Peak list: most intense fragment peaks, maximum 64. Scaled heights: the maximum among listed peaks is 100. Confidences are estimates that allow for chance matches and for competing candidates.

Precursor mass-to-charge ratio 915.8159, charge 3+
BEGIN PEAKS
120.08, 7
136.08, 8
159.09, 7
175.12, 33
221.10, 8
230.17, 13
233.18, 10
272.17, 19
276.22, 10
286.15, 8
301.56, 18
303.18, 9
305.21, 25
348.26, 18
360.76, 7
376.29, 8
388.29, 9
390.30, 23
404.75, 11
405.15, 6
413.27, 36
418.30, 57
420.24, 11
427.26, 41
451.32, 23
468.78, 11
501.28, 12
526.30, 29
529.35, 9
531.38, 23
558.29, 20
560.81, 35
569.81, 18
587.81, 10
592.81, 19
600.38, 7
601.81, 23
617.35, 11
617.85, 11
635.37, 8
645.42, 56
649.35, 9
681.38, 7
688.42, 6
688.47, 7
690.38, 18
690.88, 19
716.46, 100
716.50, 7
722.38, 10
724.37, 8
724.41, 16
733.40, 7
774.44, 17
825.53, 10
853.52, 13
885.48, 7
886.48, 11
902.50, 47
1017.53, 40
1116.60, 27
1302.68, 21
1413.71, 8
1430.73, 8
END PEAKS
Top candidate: [TMTpro]-ILNAHM[Oxidation]DSLQWVDQSSALLQR, very strong, 99%
Molecular formula: C113[13C]7H194N32[15N]2O37S; Precursor error: +0.7 ppm; Intensity explained: 59%; Cleavages seen: 17 of 20; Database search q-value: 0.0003; Protein match: Nuclear pore glycoprotein p62 (Nup62, P17955); Protein positions: 480-500; Taxon: Rattus norvegicus; Precursor neutral mass: 2744.426 Da; Order not fixed by the main ion series: M6-D7
Peaks accounted for:
immonium W	159.09
y1	175.12
y2-NH3	286.15
y2	303.18
cleaved tag	305.21
a1	390.30
b1	418.30
b5(2+)	427.26
y4	529.35
b2	531.38
b7(2+)	558.29
b8-H2O(2+)	592.81
y5	600.38
b8(2+)	601.81
b3	645.42
b9-H2O(2+)	649.35
a4	688.47
b4	716.46
b10(2+)	722.38
y7	774.44
a5	825.53
b5	853.52
y8-NH3	885.48
y8	902.50
y9	1017.53
y10	1116.60
y11	1302.68
y12-NH3	1413.71
y12	1430.73

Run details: The sample derives from Rattus norvegicus. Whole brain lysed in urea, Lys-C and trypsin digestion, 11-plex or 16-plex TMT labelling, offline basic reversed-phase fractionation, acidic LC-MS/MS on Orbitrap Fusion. Recorded for this sample: material: whole brain. Enzyme used for proteolysis: trypsin. Instrument used: Orbitrap Fusion. Fragmentation used: HCD.